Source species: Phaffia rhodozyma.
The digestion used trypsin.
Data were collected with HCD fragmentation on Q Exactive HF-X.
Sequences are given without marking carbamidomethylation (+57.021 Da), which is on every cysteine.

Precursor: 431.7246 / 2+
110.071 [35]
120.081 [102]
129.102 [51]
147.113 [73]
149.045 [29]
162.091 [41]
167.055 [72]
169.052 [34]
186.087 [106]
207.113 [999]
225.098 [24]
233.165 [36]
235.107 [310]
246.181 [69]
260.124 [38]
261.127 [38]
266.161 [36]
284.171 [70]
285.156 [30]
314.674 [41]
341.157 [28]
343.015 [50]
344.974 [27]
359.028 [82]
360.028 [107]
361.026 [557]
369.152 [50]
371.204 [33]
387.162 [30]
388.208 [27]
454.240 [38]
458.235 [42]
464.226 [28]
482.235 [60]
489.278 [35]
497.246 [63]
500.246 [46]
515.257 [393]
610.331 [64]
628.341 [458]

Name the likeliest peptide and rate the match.
1. SFLGSSHK (prob. 0.99)

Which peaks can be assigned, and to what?
110.071 immonium H, 120.081 immonium F, 129.102 y1-H2O, 147.113 y1, 207.113 a2, 225.098 internal SH, 235.107 b2, 266.161 y2-H2O, 284.171 y2, 314.674 y6++, 369.152 internal GSSH, 371.204 y3, 388.208 y7++, 458.235 y4, 497.246 y5-H2O, 515.257 y5, 610.331 y6-H2O, 628.341 y6

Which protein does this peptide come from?
Allergen (A0A0F7SLD7), residues 6 to 13.

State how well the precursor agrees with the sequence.
+0.2 ppm, based on a calculated m/z of 431.7245.